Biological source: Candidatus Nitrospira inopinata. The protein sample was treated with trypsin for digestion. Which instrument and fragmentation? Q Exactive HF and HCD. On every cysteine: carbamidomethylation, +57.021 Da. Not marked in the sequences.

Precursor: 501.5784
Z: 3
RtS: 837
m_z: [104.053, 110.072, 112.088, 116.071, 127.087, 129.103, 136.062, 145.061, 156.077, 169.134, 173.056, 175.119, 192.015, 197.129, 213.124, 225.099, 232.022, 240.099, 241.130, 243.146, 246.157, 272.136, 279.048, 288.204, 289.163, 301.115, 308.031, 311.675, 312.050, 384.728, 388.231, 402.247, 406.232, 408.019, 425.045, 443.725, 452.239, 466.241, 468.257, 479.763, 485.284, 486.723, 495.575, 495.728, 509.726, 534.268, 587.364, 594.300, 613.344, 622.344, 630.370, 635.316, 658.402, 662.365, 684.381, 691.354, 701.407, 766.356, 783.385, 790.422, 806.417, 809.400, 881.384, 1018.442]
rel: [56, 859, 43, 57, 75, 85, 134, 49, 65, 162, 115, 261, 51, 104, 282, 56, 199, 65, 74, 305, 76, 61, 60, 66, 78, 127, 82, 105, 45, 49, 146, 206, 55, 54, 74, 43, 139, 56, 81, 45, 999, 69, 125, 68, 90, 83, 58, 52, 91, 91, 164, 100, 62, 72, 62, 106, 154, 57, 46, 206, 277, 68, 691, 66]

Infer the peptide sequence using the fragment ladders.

From precursor m/z 501.5784 and charge 3+, the neutral mass comes to 1501.713 Da.

We read the y series from the C-terminus, starting from water plus a proton (19.018):
y1 175.119: +156.101 = R
y2 289.163: +114.044 = N
y3 388.231: +99.068 = V
y4 485.284: +97.053 = P
y5 622.344: +137.060 = H
Intact peptide (MH+) less the final y ion: 880.38 = a gap that this step does not resolve

b series, reading in from the N-terminus, initial value a proton (1.007):
b? 534.268: +533.261 = a gap that this step does not resolve
b? 635.316: +101.048 = T
b? 766.356: +131.040 = M
b? 881.384: +115.028 = D
b? 1018.442: +137.058 = H

Combined: (533.261 Da)TMDHPVNR. These steps give only the mass of each gap.

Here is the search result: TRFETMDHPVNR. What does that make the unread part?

The gap of 533.261 is TRFE, calculated 533.260.
The whole peptide comes to 1501.710 Da, against 1501.713 measured.

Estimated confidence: 99%
Assigned peaks: 175.119 y1; 289.163 y2; 388.231 y3; 485.284 y4; 243.146 y4^2; 622.344 y5; 311.675 y5^2; 534.268 b4; 635.316 b5; 766.356 b6; 881.384 b7; 1018.442 b8; 509.726 b8^2; 272.136 y2-NH3; 468.257 y4-NH3; 241.130 b2-NH3; 495.575 p-H2O^3; 169.134 PV-CO internal; 197.129 PV internal; 104.053 M immonium; 110.072 H immonium; 112.088 R-NH3 immonium